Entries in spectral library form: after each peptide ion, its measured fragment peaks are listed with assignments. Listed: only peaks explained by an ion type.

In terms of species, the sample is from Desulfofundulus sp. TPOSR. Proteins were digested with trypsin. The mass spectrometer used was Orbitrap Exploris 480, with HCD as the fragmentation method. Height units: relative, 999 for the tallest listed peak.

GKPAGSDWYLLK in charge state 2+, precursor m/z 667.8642
```
129.103;771 [y1-H2O]
130.087;40 [y1-NH3]
136.077;18 [immonium Y]
147.114;97 [y1]
169.098;186 [b2-NH3]
186.125;307 [b2]
226.121;30 [internal PAG]
242.186;13 [y2-H2O]
260.199;72 [y2]
266.154;27 [b3-NH3]
283.179;24 [b3]
313.154;24 [internal PAGS]
337.189;16 [b4-NH3]
354.218;18 [b4]
373.284;57 [y3]
428.179;64 [internal PAGSD]
536.348;49 [y4]
566.302;31 [y10-H2O(2+)]
575.304;999 [y10(2+)]
578.264;12 [internal DWYL]
613.298;17 [b7]
614.260;26 [internal PAGSDW]
659.355;10 [precursor-NH3(2+)]
837.458;40 [y6]
924.495;56 [y7]
962.442;22 [b9]
981.511;422 [y8]
1052.549;323 [y9]
1075.525;38 [b10]
1149.601;594 [y10]
```
Confidence in the match: 0.99